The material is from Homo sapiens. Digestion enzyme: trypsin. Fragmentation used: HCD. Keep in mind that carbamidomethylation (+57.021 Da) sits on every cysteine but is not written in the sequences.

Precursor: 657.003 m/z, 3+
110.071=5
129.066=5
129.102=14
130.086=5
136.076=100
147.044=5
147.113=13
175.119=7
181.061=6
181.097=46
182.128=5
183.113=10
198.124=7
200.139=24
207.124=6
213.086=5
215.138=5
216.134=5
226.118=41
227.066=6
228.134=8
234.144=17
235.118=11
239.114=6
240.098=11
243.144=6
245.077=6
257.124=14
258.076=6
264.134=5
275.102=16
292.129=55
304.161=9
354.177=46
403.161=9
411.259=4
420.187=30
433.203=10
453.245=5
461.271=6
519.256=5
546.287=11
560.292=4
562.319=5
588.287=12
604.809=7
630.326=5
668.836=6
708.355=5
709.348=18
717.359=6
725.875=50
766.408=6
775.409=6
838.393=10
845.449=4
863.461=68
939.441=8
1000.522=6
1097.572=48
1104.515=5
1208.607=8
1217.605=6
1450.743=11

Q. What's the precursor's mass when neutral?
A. First m/z − 1.00728, then × 3: 1967.987 Da.

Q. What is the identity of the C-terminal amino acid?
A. Lysine, written K.

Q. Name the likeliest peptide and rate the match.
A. YQQVPQQPHPGFTGGLSK (99%)

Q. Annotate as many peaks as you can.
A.
m/z 110.07: Imm-H
m/z 129.10: y1-H2O
m/z 130.09: y1-NH3
m/z 136.08: Imm-Y
m/z 147.11: y1
m/z 198.12: internal-PQ-CO
m/z 200.14: internal-QV-CO
m/z 207.12: internal-PH-CO
m/z 216.13: y2-H2O
m/z 226.12: internal-PQ
m/z 228.13: internal-QV
m/z 234.14: y2
m/z 235.12: internal-PH
m/z 257.12: internal-QQ
m/z 264.13: a2
m/z 275.10: b2-NH3
m/z 292.13: b2
m/z 354.18: internal-PQQ
m/z 403.16: b3-NH3
m/z 420.19: b3
m/z 453.25: internal-QQVP
m/z 461.27: y5
m/z 519.26: b4
m/z 562.32: y6
m/z 588.29: internal-PQQPH
m/z 604.81: y12-NH3 2+
m/z 668.84: y13-NH3 2+
m/z 717.36: y14-NH3 2+
m/z 725.88: y14 2+
m/z 766.41: y8
m/z 775.41: y15 2+
m/z 845.45: y9-H2O
m/z 863.46: y9
m/z 1000.52: y10
m/z 1097.57: y11
m/z 1208.61: y12-NH3
m/z 1450.74: y14